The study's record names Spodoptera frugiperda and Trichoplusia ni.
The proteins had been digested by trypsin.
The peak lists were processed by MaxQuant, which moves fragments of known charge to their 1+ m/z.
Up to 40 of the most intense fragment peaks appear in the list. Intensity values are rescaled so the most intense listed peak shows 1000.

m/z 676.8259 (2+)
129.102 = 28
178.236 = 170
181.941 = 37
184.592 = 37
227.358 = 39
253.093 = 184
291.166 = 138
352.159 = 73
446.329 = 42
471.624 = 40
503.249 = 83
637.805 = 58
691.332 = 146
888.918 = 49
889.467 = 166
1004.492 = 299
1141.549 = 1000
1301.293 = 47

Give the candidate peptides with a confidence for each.
#1 NPHDVVTSPDGSK, probability 99%

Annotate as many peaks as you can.
y3 +GSK 291.166
y5 +PD 503.249
y7 +TS 691.332
y9 +VV 889.467
y10 +D 1004.492
y11 +H 1141.549
y1-18 129.102
internal-HD 253.093

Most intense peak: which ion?
Identity of m/z 1141.549: y11 - the last 11 residues (HDVVTSPDGSK), charge 1+.

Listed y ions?
y3, y5, y7, y9, y10 and y11.